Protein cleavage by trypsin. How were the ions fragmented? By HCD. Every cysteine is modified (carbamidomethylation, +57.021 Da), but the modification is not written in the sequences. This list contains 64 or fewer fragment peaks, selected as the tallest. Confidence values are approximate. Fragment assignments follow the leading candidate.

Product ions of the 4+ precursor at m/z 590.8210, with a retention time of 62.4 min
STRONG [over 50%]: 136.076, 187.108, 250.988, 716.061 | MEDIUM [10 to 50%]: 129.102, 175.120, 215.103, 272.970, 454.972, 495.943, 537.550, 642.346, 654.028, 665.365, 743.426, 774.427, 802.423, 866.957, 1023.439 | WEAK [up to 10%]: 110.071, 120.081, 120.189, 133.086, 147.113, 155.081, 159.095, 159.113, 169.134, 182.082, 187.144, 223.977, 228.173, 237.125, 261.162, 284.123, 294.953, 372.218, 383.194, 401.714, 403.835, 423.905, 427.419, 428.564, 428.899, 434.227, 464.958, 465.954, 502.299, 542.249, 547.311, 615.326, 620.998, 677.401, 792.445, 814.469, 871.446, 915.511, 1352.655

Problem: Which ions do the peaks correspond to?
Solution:
187.108 → a_2
716.061 → y_19³⁺
136.076 → immonium Y
642.346 → y_11²⁺
654.028 → y_17³⁺
665.365 → y_5
866.957 → y_15²⁺
175.120 → y_1
215.103 → b_2
120.081 → immonium F
502.299 → y_4
110.071 → immonium H
915.511 → y_7
428.899 → y_11³⁺ 13C
383.194 → b_4-H2O
428.564 → y_11³⁺
284.123 → b_3-H2O
228.173 → internal VK
155.081 → internal PG

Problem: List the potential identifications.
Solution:
#1 DVSVVKSSFKPGDVIHYVLDR	0.99

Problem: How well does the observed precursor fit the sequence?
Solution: The calculated m/z is 590.8207, so the error is +0.5 ppm.